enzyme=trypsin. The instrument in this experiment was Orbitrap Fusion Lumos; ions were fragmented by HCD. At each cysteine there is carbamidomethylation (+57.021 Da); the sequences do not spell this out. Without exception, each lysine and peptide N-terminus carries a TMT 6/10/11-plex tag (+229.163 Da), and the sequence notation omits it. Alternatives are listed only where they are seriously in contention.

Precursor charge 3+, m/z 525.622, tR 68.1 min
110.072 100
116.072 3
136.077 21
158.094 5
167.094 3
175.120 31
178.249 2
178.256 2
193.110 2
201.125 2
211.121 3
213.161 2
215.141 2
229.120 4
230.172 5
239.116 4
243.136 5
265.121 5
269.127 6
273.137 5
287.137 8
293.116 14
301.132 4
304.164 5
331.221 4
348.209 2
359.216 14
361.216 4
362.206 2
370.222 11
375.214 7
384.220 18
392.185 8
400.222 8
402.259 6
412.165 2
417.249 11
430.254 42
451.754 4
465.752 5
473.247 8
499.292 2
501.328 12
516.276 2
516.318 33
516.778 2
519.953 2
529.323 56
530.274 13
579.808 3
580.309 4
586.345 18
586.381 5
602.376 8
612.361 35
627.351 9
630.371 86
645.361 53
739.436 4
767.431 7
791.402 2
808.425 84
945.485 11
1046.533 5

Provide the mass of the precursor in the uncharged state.
1573.844 Da, found by subtracting 1.00728 from the m/z and multiplying the difference by 3.

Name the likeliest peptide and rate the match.
EAVTHYEVLER
Chance of being right: 0.99

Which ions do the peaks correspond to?
175.120  y1+
304.164  y2+
417.249  y3+
516.318  y4+
645.361  y5+
808.425  y6+
945.485  y7+
473.247  y7++
1046.533  y8+
359.216  b1+
430.254  b2+
529.323  b3+
630.371  b4+
767.431  b5+
384.220  b5++
465.752  b6++
530.274  b7++
579.808  b8++
158.094  y1-NH3+
287.137  y2-NH3+
400.222  y3-NH3+
499.292  y4-NH3+
627.351  y5-H2O+
791.402  y6-NH3+
612.361  b4-H2O+
375.214  b5-H2O++
331.221  a1+
402.259  a2+
501.328  a3+
602.376  a4+
739.436  a5+
201.125  internal VT
211.121  internal TH-CO
213.161  internal VL
215.141  internal LE-CO
229.120  internal EV
239.116  internal TH
243.136  internal LE
265.121  internal YE-CO
273.137  internal HY-CO
293.116  internal YE
301.132  internal HY
392.185  internal YEV
110.072  imm. H
136.077  imm. Y
230.172  tag ion
580.309  b8++ M+1